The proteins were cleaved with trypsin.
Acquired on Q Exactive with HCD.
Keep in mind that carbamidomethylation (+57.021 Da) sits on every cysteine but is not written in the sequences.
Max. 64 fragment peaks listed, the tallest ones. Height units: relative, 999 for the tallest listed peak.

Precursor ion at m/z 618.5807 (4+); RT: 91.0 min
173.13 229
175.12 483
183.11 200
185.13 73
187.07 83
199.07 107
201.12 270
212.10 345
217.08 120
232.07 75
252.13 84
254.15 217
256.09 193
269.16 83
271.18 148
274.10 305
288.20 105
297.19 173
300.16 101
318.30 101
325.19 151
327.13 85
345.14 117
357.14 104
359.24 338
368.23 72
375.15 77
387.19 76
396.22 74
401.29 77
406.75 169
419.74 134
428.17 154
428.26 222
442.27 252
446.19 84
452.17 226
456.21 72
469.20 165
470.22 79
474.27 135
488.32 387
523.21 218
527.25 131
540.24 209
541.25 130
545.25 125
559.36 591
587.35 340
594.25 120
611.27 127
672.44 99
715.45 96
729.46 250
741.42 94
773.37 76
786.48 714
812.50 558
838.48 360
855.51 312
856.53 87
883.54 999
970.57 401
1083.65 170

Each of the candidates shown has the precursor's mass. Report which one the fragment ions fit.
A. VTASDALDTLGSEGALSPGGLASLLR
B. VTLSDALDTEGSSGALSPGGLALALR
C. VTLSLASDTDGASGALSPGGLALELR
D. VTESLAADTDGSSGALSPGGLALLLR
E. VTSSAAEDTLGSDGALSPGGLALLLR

It is A, VTASDALDTLGSEGALSPGGLASLLR. Compare the matched b and y ions: 15 for A, 4 for B, 3 for C, 4 for D and 4 for E.

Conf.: 99%
Matched peaks: a2 = 173.13 | y1 = 175.12 | b2-H2O = 183.11 | internal-AL = 185.13 | internal-DA = 187.07 | internal-DT-H2O = 199.07 | b2 = 201.12 | internal-PGG = 212.10 | internal-DT = 217.08 | b3-H2O = 254.15 | internal-ASD-H2O = 256.09 | y2-NH3 = 271.18 | internal-ASD = 274.10 | y2 = 288.20 | internal-DAL = 300.16 | internal-PGGL = 325.19 | internal-TASD = 375.15 | internal-SDAL = 387.19 | internal-PGGLA = 396.22 | y3 = 401.29 | y9++ = 442.27 | b5-H2O = 456.21 | y4 = 488.32 | b6-H2O = 527.25 | b6 = 545.25 | y5 = 559.36 | y6 = 672.44 | y7 = 729.46 | b8 = 773.37 | y8 = 786.48 | y9 = 883.54 | y10 = 970.57 | y11 = 1083.65